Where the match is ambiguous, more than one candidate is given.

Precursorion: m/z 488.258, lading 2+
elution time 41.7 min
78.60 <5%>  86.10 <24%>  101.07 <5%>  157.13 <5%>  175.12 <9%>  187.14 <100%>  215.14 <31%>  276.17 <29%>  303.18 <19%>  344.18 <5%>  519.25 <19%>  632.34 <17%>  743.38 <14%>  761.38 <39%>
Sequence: TLELTDAGR (almost certain, 99%)
Explained intensity: 86%; Backbone bonds with an ion: 5 of 8; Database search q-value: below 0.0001; Precursor neutral mass: 974.501 Da; Order not fixed by the main ion series: T1-L2, T5-D6, A7-G8
Marked peaks:
78.60 <5%>[?]  86.10 <24%>[imm(L/I)]  101.07 <5%>[?]  157.13 <5%>[?]  175.12 <9%>[y1]  187.14 <100%>[a2]  215.14 <31%>[b2]  276.17 <29%>[?]  303.18 <19%>[y3]  344.18 <5%>[b3]  519.25 <19%>[y5]  632.34 <17%>[y6]  743.38 <14%>[y7-H2O]  761.38 <39%>[y7]

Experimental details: The sample comes from Microbacterium sp. Sample conditions: strain: Viu2A. Cleavage enzyme: trypsin. The mass spectrometer used for acquisition was Q Exactive HF.